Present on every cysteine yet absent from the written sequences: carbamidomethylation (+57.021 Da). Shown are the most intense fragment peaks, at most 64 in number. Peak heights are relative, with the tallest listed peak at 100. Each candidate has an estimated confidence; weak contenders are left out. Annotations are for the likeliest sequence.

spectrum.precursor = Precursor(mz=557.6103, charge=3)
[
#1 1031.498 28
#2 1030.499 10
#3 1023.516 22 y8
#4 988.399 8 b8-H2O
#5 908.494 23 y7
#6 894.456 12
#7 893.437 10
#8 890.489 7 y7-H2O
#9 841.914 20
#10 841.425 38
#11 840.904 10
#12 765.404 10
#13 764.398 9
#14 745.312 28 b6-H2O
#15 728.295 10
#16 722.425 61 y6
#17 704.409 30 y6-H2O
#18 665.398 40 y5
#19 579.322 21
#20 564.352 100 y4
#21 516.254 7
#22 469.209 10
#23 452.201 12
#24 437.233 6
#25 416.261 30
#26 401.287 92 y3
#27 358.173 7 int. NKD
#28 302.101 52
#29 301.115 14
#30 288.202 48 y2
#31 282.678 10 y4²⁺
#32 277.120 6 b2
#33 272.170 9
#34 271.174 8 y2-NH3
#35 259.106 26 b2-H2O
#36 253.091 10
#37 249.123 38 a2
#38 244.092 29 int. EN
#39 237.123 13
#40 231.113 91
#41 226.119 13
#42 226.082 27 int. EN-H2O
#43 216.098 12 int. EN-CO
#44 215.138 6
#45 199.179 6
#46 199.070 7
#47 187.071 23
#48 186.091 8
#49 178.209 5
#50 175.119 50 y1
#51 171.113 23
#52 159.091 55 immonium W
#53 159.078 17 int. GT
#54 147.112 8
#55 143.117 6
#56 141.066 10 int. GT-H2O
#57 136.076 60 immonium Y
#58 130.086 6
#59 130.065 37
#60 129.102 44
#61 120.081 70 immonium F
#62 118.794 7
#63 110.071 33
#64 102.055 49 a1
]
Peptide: EFENKDWGTYLIR
P(correct): 99%
Modifications: none; Elemental formula: C77H111N19O23; Monoisotopic mass: 1669.8100 Da; Mass error: -0.6 ppm; Bonds covered: 9 of 12; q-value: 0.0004

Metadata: The sample originates from Arabidopsis thaliana. Atlas of the proteome and phosphoproteome of 30 tissues of Arabidopsis thaliana Col-0, with protein complex profiling by size-exclusion chromatography in leaf, flower and root, and a seed protein chase experiment with cycloheximide or MG132 over 8 to 24 h. Each sample was deeply fractionated offline, so runs are fractions of samples. The sample: strain: Columbia-0; genotype: wild type. Digestion was done with trypsin. The instrument was Q Exactive HF, and the fragmentation method was HCD.